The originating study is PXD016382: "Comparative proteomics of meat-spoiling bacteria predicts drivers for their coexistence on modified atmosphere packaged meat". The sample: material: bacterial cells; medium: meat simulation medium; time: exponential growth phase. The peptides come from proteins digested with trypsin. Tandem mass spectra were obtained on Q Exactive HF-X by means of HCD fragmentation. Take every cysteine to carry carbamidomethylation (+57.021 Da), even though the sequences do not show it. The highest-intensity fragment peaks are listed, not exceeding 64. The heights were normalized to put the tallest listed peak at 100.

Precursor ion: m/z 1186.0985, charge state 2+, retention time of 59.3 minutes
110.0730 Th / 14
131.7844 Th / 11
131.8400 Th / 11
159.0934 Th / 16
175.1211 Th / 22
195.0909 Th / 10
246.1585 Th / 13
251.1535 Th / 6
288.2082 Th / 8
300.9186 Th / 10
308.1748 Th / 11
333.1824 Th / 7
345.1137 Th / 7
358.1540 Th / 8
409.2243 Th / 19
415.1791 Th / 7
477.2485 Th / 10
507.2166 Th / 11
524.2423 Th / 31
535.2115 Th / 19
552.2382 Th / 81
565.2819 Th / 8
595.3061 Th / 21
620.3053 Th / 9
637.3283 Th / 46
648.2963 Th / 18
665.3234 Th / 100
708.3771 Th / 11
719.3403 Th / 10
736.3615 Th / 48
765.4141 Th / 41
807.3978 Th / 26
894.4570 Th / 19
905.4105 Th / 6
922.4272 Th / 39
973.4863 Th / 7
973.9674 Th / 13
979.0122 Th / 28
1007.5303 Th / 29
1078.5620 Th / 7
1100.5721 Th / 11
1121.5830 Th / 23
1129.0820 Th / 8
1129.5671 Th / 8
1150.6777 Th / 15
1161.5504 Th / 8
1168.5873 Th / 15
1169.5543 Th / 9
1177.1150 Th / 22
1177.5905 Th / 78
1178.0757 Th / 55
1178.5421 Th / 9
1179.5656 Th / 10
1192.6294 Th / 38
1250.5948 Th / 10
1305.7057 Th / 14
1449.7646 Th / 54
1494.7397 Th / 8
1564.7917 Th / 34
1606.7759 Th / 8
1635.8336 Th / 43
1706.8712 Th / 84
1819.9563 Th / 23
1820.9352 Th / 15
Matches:
1. NGWGHIAADGSIANLEGLWYAR - 99%
Explained intensity: 78%
Bonds covered: 18 of 21
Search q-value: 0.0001
Residues the ladder does not order: G10-S11, N14-L15, G17-L18
Interpreted peaks: imm(H) at 110.0730, imm(W) at 159.0934, y1 at 175.1211, internal GH at 195.0909, y2 at 246.1585, internal HI at 251.1535, internal GHI at 308.1748, b3 at 358.1540, y3 at 409.2243, b4 at 415.1791, a5 at 524.2423, b5-17 at 535.2115, b5 at 552.2382, y4 at 595.3061, a6 at 637.3283, b6-17 at 648.2963, b6 at 665.3234, b7-17 at 719.3403, b7 at 736.3615, y6 at 765.4141, b8 at 807.3978, y7 at 894.4570, b9-17 at 905.4105, b9 at 922.4272, y18^2 at 979.0122, y20^2 at 1100.5721, y9 at 1121.5830, y21^2 at 1129.0820, b12-18 at 1161.5504, p-17^2 at 1177.5905, b12 at 1179.5656, y10 at 1192.6294, b13 at 1250.5948, y11 at 1305.7057, y13 at 1449.7646, y14 at 1564.7917, b16 at 1606.7759, y15 at 1635.8336, y16 at 1706.8712, y17 at 1819.9563